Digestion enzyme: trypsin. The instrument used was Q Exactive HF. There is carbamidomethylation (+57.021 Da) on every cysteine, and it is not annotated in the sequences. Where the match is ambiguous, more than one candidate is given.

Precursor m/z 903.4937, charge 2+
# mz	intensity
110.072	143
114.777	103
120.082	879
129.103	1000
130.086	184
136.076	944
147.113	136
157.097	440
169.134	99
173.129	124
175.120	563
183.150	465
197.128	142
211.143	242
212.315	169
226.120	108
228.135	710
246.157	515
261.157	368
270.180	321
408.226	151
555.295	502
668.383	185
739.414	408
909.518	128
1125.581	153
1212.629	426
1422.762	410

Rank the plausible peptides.
GVINPLSSEAVALFFNK
Probability: 99%
Not ruled out: none

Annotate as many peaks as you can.
147.113 (y1); 261.157 (y2); 408.226 (y3); 555.295 (y4); 668.383 (y5); 739.414 (y6); 909.518 (y8); 1125.581 (y10); 1212.629 (y11); 1422.762 (y13); 157.097 (b2); 270.180 (b3); 130.086 (y1-17); 129.103 (a2); 183.150 (int(PL-28)); 211.143 (int(PL)); 228.135 (int(IN)); 120.082 (F immonium)

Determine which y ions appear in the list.
y1, y2, y3, y4, y5, y6, y8, y10, y11 and y13.

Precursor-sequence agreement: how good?
With a calculated m/z of 903.4934, the error comes to +0.3 ppm.